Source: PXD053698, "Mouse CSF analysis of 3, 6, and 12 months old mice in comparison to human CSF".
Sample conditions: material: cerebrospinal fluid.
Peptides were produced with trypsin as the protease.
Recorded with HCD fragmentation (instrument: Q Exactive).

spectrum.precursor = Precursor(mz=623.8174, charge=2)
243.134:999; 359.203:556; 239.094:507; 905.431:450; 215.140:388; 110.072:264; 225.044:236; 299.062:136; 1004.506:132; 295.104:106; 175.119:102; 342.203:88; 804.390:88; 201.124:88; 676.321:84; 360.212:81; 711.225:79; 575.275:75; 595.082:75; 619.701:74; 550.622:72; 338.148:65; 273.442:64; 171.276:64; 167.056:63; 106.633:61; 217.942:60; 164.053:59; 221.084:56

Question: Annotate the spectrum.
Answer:
175.12: y1 +R
359.20: y3 +PS
575.28: y5 +TD
676.32: y6 +T
804.39: y7 +Q
905.43: y8 +T
1004.51: y9 +V
243.13: b2 +LE
342.20: b3 +V
215.14: a2
201.12: VT internal

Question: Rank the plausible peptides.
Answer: LEVTQTTDPSR
Confidence: near certain, 99%

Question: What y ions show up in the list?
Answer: y1, y3, y5, y6, y7, y8 and y9.

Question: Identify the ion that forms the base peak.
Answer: The peak at m/z 243.134 is b2: the first 2 residues (LE), charge 1+.

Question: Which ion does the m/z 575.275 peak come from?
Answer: m/z: 575.275 | Ion: y5 | Description: the last 5 residues (TDPSR), charge 1+

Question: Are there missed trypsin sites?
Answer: Zero missed sites.